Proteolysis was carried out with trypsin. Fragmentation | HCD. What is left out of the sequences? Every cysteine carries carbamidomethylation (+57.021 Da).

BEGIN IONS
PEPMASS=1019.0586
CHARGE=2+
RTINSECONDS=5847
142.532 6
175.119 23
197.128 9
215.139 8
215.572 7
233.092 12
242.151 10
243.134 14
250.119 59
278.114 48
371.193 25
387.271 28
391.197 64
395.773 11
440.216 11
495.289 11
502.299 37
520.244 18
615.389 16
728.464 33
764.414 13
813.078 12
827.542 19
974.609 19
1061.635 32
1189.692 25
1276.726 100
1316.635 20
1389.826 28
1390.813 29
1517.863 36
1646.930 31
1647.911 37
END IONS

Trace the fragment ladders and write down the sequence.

The neutral mass calculated from the precursor m/z 1019.0586 and charge 2+ is 2036.103 Da.

y series from the C-terminal end, starting value H2O + H+ (19.018):
y1 175.119: +156.101 = R
y3 387.271: +212.152 = a gap that may be L/I + V (this step gives no order)
y4 502.299: +115.028 = D
y5 615.389: +113.090 = L/I
y6 728.464: +113.075 = L/I
y7 827.542: +99.078 = V
y8 974.609: +147.067 = F
y9 1061.635: +87.026 = S
y10 1189.692: +128.057 = Q
y11 1276.726: +87.034 = S
y12 1389.826: +113.100 = L/I
y14 1646.930: +257.104 = a gap that may be A + W, or E + Q (this step gives no order)
Subtracting the last y ion from MH+: 390.18 = an unassigned stretch

The b ions, taken from the N-terminus, build up from a proton (1.007):
b2 278.114: +277.107 = a gap that may be N + Y (this step gives no order)
b3 391.197: +113.083 = L/I
b4 520.244: +129.047 = E

The complement of y 1389.826 lies 128.05 from b 520.244: Q

These steps get as far as {277.107}LEQLSQSFVLLD{212.152}R, leaving the gaps open. L is written for L/I.

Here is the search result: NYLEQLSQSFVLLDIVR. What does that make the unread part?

277.107 Da is NY, whose residues add up to 277.106.
212.152 Da is IV, whose residues add up to 212.152.
Total: 2036.094 Da calculated, 2036.103 Da from the precursor.

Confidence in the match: very high, 99%
Interpreted peaks:
  1276.726 y11
  391.197 b3
  250.119 a2
  278.114 b2
  502.299 y4
  1517.863 y13
  728.464 y6
  1061.635 y9
  1646.930 y14
  1389.826 y12
  387.271 y3
  371.193 LEQ internal
  1189.692 y10
  175.119 y1
  974.609 y8
  827.542 y7
  520.244 b4
  615.389 y5
  243.134 LE internal
  242.151 QL internal
  215.139 LE-28 internal